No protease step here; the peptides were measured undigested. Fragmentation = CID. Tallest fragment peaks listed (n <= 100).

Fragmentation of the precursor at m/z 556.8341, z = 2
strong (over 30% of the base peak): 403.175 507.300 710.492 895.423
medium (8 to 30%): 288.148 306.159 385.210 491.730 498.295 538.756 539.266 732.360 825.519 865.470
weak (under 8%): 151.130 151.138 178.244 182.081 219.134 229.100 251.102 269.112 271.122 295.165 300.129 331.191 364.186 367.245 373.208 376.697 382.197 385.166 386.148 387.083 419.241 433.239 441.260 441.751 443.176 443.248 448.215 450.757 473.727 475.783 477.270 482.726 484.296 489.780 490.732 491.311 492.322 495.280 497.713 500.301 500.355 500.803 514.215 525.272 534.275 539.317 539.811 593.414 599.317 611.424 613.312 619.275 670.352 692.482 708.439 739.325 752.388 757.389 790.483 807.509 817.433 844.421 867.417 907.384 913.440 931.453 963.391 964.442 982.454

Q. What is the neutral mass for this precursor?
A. Mass (neutral) 1111.654 Da, computed as (m/z − 1.00728) × 2.

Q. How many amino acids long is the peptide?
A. Length: 9 residues.

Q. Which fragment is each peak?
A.
* 500.355 = y4
* 710.492 = y6
* 825.519 = y7
* 491.311 = y8++
* 288.148 = b2
* 403.175 = b3
* 613.312 = b5
* 385.210 = b6++
* 441.751 = b7++
* 498.295 = b8++
* 807.509 = y7-H2O
* 271.122 = b2-NH3
* 385.166 = b3-H2O
* 386.148 = b3-NH3
* 752.388 = b6-NH3
* 376.697 = b6-NH3++
* 865.470 = b7-NH3
* 433.239 = b7-NH3++
* 489.780 = b8-NH3++
* 367.245 = internal PIR
* 593.414 = internal PIRIL

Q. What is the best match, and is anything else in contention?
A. MRDPIRILV
Estimated confidence: confident
Probably mixed in: KM[Oxidation]DEVLYSI, 2+, precursor 557.28. Ions: y2 219.134, y3 382.197, y4 495.280, b5 619.275, b6 732.360, b7 895.423, b8 982.454